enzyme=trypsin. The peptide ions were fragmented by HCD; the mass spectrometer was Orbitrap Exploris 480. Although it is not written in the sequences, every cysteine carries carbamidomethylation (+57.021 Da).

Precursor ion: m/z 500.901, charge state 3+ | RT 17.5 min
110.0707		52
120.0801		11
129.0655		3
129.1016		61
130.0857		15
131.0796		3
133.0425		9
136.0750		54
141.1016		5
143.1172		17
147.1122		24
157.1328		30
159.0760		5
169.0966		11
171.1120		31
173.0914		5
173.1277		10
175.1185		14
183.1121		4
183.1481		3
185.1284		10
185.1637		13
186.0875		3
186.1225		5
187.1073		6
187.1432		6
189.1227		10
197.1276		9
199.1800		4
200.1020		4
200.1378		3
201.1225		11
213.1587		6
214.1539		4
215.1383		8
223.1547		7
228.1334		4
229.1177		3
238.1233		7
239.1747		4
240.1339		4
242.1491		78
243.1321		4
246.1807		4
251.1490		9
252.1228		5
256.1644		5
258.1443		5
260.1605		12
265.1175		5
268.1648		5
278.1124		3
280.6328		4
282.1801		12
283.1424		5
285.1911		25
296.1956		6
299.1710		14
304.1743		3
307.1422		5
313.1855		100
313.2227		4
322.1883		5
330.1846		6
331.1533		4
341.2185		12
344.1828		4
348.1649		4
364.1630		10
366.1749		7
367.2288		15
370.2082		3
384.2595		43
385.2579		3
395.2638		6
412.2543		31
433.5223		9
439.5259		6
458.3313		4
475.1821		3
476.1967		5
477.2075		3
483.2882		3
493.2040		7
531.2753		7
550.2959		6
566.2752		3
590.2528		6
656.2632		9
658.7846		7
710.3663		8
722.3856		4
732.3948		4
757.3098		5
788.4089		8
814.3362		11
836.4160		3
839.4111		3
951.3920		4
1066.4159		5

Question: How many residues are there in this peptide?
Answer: Length: 13 residues.

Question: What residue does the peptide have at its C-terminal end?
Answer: Lysine (K)

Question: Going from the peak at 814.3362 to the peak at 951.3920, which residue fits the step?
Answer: For a gap of 137.0558, the match is histidine (H), with residue mass 137.0589.

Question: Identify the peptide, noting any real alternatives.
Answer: ALHLDHGTYEGCK
Confidence: 99%
Next best: nothing close

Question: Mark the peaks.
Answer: 110.0707 -> Imm-H, 129.1016 -> y1-H2O, 130.0857 -> y1-NH3, 133.0425 -> Imm-C(cam), 136.0750 -> Imm-Y, 147.1122 -> y1, 157.1328 -> a2, 185.1284 -> b2, 304.1743 -> b3-H2O, 307.1422 -> y2, 322.1883 -> b3, 344.1828 -> b6(2+), 364.1630 -> y3, 366.1749 -> int(HLD), 439.5259 -> y11(3+), 476.1967 -> y8(2+), 493.2040 -> y4, 550.2959 -> b5, 590.2528 -> y10(2+), 656.2632 -> y5, 658.7846 -> y11(2+), 757.3098 -> y6, 814.3362 -> y7, 951.3920 -> y8, 1066.4159 -> y9